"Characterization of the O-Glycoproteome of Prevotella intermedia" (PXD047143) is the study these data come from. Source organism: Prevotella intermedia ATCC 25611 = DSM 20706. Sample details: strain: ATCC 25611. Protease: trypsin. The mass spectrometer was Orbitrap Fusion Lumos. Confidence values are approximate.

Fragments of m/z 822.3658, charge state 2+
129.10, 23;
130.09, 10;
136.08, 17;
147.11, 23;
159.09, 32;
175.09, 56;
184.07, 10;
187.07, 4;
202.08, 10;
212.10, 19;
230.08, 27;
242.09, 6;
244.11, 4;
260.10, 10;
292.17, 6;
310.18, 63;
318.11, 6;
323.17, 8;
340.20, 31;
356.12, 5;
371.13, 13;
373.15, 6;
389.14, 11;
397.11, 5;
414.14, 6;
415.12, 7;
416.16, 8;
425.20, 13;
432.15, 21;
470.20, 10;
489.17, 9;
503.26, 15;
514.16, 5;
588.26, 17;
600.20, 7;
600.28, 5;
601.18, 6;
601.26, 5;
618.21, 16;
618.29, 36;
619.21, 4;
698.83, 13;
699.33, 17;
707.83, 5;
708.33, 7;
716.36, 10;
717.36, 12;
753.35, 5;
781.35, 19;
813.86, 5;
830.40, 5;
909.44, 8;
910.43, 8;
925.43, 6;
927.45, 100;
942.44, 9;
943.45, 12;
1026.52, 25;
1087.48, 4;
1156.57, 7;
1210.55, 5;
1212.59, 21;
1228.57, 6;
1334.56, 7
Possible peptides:
1. NDW[+15.9949]GEVPNKYDYK [0.75]
Precursor neutral mass: 1642.717 Da
Explained peaks: y1-H2O+ 129.10; y1-NH3+ 130.09; imm. Y 136.08; y1+ 147.11; imm. W 159.09; internal GE 187.07; a2+ 202.08; internal PN 212.10; b2+ 230.08; internal W[+15.9949]G 260.10; y2-H2O+ 292.17; y2+ 310.18; internal DW[+15.9949] 318.11; internal PNK 340.20; internal W[+15.9949]GE-H2O 371.13; internal W[+15.9949]GE 389.14; b3-H2O+ 414.14; b3-NH3+ 415.12; y3+ 425.20; b3+ 432.15; b4+ 489.17; internal PNKY 503.26; y4+ 588.26; b5-H2O+ 600.20; b5-NH3+ 601.18; b10-H2O++ 601.26; b5+ 618.21; internal PNKYD 618.29; y11-H2O++ 698.83; y5-NH3+ 699.33; y11++ 707.83; y11++ 13C 708.33; y5+ 716.36; internal PNKYDY 781.35; y6+ 830.40; y7-H2O+ 909.44; y7-NH3+ 910.43; y7+ 927.45; y8+ 1026.52; y10+ 1212.59; b11+ 1334.56